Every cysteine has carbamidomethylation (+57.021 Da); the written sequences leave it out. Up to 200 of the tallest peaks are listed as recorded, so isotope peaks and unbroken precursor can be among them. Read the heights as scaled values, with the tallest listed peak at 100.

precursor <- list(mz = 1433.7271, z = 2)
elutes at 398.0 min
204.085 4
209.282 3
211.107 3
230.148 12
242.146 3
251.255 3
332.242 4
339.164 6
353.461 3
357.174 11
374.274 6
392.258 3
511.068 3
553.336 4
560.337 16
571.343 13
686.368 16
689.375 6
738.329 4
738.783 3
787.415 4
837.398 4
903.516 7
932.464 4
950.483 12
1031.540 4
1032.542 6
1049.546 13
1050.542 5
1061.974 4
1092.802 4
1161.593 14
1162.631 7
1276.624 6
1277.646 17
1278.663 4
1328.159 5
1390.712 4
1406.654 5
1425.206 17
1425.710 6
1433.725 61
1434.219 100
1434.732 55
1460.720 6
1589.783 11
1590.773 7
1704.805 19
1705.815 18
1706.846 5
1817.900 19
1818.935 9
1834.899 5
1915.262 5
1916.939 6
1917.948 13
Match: VLTKEDTYVIDEAIDEETLEGEKVK
Confidence in the match: secure
Lower-ranked matches: none close
Elemental formula: C125H204N28O48
Matched intensity: 82%
Bond coverage: 15 of 24
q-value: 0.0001
Protein match: Cytosolic fatty-acid binding proteins domain-containing protein (TRIADDRAFT_64165, B3S4H2)
Neutral mass: 2865.440 Da
Residues the ladder does not order: V1-E5, A13-I14, T18-L19, G21-E22, K23-K25
What each peak is: 374.274 -> y_3 +KVK, 560.337 -> y_5 +GE, 689.375 -> y_6 +E, 903.516 -> y_8 +TL, 1032.542 -> y_9 +E, 1161.593 -> y_10 +E, 1276.624 -> y_11 +D, 1460.720 -> y_13 +AI, 1589.783 -> y_14 +E, 1704.805 -> y_15 +D, 1817.900 -> y_16 +I, 1916.939 -> y_17 +V, 571.343 -> b_5, 686.368 -> b_6 +D, 787.415 -> b_7 +T, 950.483 -> b_8 +Y, 1049.546 -> b_9 +V, 1162.631 -> b_10 +I, 1277.646 -> b_11 +D, 1834.899 -> b_16, 553.336 -> b_5-H2O, 932.464 -> b_8-H2O, 1031.540 -> b_9-H2O, 1425.206 -> precursor-NH3²⁺, 1433.725 -> precursor²⁺, 230.148 -> int TK, 1050.542 -> b_9 isotope, 1425.710 -> precursor-NH3²⁺ isotope, 1434.219 -> precursor²⁺ isotope, 1434.732 -> precursor²⁺ 2nd isotope, 1705.815 -> y_15 isotope, 1917.948 -> y_17 isotope

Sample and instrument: The analysed material came from Trichoplax sp. H2. FASP digestion of pooled Trichoplax (10 or 30 animals), 0.8-3 ug peptide, nanoLC 75 cm C18 column with 460 min gradient, Q Exactive Plus. Experimental condition: material: whole animals. The proteins underwent trypsin digestion. Precursors were fragmented using HCD.